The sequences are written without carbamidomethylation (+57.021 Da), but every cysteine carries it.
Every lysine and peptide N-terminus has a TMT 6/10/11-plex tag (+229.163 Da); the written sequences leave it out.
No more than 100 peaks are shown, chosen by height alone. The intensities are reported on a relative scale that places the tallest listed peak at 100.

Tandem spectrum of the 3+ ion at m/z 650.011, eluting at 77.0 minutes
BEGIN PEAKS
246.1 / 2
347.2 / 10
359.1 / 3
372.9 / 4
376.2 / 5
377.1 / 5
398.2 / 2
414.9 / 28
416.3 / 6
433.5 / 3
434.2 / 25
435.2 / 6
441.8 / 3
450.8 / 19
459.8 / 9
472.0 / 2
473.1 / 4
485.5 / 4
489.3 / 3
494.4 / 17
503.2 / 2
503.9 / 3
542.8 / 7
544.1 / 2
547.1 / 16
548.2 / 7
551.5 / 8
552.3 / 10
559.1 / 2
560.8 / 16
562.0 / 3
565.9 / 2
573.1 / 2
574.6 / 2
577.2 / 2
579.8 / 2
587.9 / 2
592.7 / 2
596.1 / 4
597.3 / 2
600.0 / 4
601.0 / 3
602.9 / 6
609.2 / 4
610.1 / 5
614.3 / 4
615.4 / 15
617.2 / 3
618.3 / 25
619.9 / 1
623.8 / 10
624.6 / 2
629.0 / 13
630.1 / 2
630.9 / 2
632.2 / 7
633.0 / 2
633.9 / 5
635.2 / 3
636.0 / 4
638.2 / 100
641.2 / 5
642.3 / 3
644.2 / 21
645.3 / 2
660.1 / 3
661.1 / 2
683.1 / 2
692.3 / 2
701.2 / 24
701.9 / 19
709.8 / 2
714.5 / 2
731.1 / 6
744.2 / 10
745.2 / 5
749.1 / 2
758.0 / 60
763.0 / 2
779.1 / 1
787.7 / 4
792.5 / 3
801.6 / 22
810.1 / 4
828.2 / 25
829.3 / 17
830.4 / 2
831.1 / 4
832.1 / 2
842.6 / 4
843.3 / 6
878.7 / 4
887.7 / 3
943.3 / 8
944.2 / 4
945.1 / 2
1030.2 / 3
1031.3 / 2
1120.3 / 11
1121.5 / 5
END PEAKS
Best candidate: LSNAESSSDPAILSTAR
Estimated confidence: 99%
Alternative assignments: none
Mods: only the fixed ones
Formula: C78[13C]4H139N22[15N]O31
Calculated mass: 1947.0112 Da
Share of listed intensity explained: 45%
Backbone bonds with an ion: 9 of 16
Source protein: CST complex subunit STN1 (Stn1, Q8K2X3)
Order taken from the database: L1-A4, P10-A11, T15-R17
Matched peaks: 347.2 = y3, 434.2 = y4, 547.1 = y5, 660.1 = y6, 828.2 = y8, 414.9 = y8^2, 943.3 = y9, 1030.2 = y10, 602.9 = y12^2, 615.4 = b4, 744.2 = b5, 459.8 = b7^2, 1120.3 = b9, 560.8 = b9^2, 701.2 = b12^2, 758.0 = b13^2, 801.6 = b14^2, 644.2 = p-H2O^3, 435.2 = y4 isotope, 548.2 = y5 isotope, 745.2 = b5 isotope, 829.3 = y8 isotope, 944.2 = y9 isotope, 1031.3 = y10 isotope

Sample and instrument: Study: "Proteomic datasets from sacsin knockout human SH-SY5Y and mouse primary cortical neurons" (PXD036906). Sample from Mus musculus. Cleavage enzyme: trypsin. The fragmentation method was CID. Expect fragment mass errors of up to 0.5 m/z.